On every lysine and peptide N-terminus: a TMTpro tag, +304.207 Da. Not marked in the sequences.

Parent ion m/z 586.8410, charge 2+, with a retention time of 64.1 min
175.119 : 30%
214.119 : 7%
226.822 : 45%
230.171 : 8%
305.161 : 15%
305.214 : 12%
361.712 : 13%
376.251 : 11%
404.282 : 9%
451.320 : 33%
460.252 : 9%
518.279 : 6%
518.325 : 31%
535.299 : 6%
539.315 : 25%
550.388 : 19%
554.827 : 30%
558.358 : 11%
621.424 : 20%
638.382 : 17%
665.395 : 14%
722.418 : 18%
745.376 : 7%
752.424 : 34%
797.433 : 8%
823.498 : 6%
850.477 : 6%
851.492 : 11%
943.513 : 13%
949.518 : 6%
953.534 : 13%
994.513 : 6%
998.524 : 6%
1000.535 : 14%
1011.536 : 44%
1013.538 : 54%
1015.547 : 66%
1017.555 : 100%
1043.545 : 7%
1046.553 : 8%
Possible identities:
  AYVNVFR, confident, 99%
PTMs: only the fixed ones | Formula: C49[13C]7H86N12[15N]2O13 | Calculated mass: 1171.6674 Da | Explained intensity: 23% | Residues the ladder does not order: none
Explained peaks: 175.119 y1 | 305.161 y2-NH3 | 305.214 cleaved tag | 376.251 b1 | 460.252 VNVF internal | 535.299 y4 | 539.315 b2 | 638.382 b3 | 752.424 b4 | 797.433 y6 | 823.498 a5 | 851.492 b5
Apparently also in the isolation window: VNFGQSTVAVK, charge 3, m/z 586.68; its peaks: 451.320 y1 | 518.325 b2 | 550.388 y2 | 621.424 y3 | 665.395 b3 | 722.418 b4 | 850.477 b5

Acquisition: Digestion protease: trypsin. Mass spectrometer: Orbitrap Fusion Lumos.